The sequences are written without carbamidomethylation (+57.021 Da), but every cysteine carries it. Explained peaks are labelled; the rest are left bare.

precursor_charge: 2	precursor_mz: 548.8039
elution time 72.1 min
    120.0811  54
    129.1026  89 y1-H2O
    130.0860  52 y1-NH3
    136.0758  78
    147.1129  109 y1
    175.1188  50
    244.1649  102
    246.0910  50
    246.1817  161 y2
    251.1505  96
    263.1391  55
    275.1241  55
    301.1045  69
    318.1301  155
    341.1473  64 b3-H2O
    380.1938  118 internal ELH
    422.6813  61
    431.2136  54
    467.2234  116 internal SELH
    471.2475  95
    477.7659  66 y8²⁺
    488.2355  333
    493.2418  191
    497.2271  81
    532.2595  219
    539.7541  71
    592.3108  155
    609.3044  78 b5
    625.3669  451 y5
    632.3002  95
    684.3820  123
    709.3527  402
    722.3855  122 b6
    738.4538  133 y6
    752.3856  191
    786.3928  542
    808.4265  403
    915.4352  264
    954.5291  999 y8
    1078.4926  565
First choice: (+43.01)-VSELHLEVK
Match probability: 0.85
Could also be: none found
Monoisotopic mass: 1095.5924 Da; Bond coverage: 7 of 8; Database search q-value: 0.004; Precursor neutral mass: 1095.593 Da

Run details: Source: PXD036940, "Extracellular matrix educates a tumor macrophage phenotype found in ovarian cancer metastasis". Origin (species): Homo sapiens. Sample details: clinical group: ovarian cancer metastasis; extract: ECM enrichment, urea solubilization, trypsin digest. Digestion of the proteins employed trypsin. The instrument used was Q Exactive.